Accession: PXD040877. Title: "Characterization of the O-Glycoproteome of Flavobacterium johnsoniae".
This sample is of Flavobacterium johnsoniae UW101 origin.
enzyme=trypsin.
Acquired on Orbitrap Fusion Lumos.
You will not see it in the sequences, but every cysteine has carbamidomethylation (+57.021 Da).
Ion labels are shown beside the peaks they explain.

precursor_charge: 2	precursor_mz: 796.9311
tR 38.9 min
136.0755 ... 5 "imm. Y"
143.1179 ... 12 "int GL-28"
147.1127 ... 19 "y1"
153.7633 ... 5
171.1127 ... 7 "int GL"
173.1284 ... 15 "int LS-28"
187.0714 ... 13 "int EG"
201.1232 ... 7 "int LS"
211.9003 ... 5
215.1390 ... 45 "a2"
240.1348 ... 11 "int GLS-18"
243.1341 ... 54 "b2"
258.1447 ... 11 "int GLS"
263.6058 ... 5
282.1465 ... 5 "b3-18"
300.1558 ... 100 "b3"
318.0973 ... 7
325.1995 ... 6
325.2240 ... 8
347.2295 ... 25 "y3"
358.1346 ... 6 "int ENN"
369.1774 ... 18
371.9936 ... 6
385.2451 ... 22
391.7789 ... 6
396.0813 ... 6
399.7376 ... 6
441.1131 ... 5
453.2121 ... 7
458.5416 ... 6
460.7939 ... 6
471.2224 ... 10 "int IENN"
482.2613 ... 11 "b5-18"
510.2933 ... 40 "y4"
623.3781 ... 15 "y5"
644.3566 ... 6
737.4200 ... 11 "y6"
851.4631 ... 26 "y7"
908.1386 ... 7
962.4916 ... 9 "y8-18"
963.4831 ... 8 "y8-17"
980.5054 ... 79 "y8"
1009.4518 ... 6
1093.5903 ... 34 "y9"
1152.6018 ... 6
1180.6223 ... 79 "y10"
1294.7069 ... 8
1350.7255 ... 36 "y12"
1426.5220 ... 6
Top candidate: IEGLSIENNIYSIK (prob. 99%)
Molecular formula: C71H117N17O24 | Calculated mass: 1591.8457 Da | Share of listed intensity explained: 81% | Cleavages seen: 11 of 13 | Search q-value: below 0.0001 | From protein: GCN5-related N-acetyltransferase (Fjoh_4884, A5FA95) | Position in protein: 119-132 | Species: Flavobacterium johnsoniae | Measured neutral mass: 1591.848 Da